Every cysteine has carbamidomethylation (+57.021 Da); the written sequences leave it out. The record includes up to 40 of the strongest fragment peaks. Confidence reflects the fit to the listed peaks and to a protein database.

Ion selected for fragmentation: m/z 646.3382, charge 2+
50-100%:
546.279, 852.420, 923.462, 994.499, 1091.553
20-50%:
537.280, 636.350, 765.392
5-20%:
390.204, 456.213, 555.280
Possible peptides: {"LSPAASEVFGTGR": 0.99}
PTMs: none | Chemical formula: C56H90N16O19 | Precursor error: +3.9 ppm | Backbone bonds with an ion: 7 of 12 | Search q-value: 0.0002 | Order not fixed by the main ion series: L1-S2, F9-R13
Peak annotations: y9 (923.462) | y11++ (546.279) | y8 (852.420) | y10 (994.499) | y11 (1091.553) | y5 (537.280) | y6 (636.350) | y7 (765.392) | int(PAASE) (456.213) | int(PAASEV) (555.280)

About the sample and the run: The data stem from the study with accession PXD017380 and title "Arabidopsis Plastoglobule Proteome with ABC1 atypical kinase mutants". Sample from Arabidopsis thaliana. Sample conditions: strain: Col-0; time: 2.5 weeks growth; medium: soil, 16 hour photoperiod. The digesting enzyme was trypsin. Run on Q Exactive.